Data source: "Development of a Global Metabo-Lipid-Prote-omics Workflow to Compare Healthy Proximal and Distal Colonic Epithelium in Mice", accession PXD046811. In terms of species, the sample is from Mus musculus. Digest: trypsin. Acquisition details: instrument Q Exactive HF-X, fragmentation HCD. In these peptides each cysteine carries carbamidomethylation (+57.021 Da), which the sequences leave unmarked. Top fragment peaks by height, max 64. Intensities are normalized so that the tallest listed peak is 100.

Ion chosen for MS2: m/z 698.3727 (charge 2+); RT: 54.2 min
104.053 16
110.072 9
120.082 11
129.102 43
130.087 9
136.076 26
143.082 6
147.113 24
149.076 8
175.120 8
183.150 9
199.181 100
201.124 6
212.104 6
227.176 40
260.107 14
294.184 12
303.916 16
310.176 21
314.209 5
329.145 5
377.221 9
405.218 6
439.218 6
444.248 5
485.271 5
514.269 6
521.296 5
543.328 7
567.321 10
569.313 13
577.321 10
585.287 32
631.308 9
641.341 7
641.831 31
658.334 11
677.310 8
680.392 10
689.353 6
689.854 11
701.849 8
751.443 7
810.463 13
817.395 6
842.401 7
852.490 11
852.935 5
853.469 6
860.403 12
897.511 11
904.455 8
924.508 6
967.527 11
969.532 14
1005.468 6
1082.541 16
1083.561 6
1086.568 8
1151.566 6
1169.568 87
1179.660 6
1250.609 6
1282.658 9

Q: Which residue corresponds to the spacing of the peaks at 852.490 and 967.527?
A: The interval measures 115.037 and matches aspartate (D), residue mass 115.027.

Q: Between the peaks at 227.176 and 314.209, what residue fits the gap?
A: The peaks are 87.033 apart, matching serine (S) with residue mass 87.032.

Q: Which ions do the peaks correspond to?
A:
| m/z | ion |
|---|---|
| 129.102 | y(1)-H2O |
| 130.087 | y(1)-NH3 |
| 136.076 | Imm-Y |
| 147.113 | y(1) |
| 199.181 | a(2) |
| 201.124 | internal LS |
| 227.176 | b(2) |
| 310.176 | y(2) |
| 314.209 | b(3) |
| 439.218 | y(3) |
| 567.321 | y(4) |
| 585.287 | y(10)(2+) |
| 641.831 | y(11)(2+) |
| 680.392 | y(5) |
| 689.854 | precursor-NH3(2+) |
| 751.443 | y(6) |
| 852.490 | y(7) |
| 967.527 | y(8) |
| 1082.541 | y(9) |
| 1086.568 | b(10) |
| 1151.566 | y(10)-H2O |
| 1169.568 | y(10) |
| 1282.658 | y(11) |

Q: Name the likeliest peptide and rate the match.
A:
* ILSDDTALKEYK, 99%

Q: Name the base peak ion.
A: Peak m/z 199.181 -> a(2): the first 2 residues (IL), charge 1+, minus CO.

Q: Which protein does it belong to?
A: UV excision repair protein RAD23 homolog B (Rad23b, P54728), residues 52 to 63.